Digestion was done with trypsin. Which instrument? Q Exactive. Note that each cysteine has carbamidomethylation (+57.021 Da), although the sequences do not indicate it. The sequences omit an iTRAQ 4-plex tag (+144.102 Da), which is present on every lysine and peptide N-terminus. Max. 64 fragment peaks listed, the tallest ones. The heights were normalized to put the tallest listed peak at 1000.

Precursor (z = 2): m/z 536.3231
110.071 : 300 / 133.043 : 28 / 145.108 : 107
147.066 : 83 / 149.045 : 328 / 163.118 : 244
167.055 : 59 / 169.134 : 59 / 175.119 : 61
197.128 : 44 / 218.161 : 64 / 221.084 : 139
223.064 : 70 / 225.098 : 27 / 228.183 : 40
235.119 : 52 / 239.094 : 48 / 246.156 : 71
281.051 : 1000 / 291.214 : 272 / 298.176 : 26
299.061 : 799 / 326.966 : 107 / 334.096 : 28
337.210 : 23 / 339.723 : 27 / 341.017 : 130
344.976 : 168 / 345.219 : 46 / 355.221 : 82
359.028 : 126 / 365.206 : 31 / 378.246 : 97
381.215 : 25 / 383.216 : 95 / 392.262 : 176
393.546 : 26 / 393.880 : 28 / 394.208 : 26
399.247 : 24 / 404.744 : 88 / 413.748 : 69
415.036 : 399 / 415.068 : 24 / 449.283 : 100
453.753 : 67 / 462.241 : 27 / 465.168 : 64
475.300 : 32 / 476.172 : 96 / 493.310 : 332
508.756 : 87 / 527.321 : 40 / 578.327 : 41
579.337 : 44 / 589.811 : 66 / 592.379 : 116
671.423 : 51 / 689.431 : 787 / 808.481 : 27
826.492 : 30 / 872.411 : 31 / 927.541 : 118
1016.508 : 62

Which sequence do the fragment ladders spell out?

Precursor: m/z 536.3231; charge: 2+; neutral mass: 1070.632 Da.

y series, C-terminal end first, starting from the mass of water plus a proton (19.018):
y1 291.214: +272.196 = K(+144.10)
y2 392.262: +101.048 = T
y3 493.310: +101.048 = T
y4 592.379: +99.069 = V
y5 689.431: +97.052 = P
y6 826.492: +137.061 = H
Whole peptide (MH+) minus the last y ion: 245.15 = T with the terminal +144.10

Here is the b series, read from the N-terminus and starting from a proton (1.007):
b1 246.156: +245.149 = T with the terminal +144.10
b2 383.216: +137.060 = H
b4 579.337: +196.121 = possibly P + V (order not shown)
From the final b ion to the full peptide (MH+, water subtracted): 474.29 = residues not identified by this step

The spectrum is assigned to THPVTTK, calculated mass 1070.633 Da.

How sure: almost certain
What each peak is: 110.071 is imm H, 145.108 is cleaved tag, 218.161 is a1, 246.156 is b1, 291.214 is y1, 298.176 is PVT internal, 345.219 is y5++, 355.221 is a2, 365.206 is b2-H2O, 383.216 is b2, 392.262 is y2, 404.744 is y6-H2O++, 413.748 is y6++, 475.300 is y3-H2O, 493.310 is y3, 527.321 is parent-H2O++, 579.337 is b4, 592.379 is y4, 671.423 is y5-H2O, 689.431 is y5, 808.481 is y6-H2O, 826.492 is y6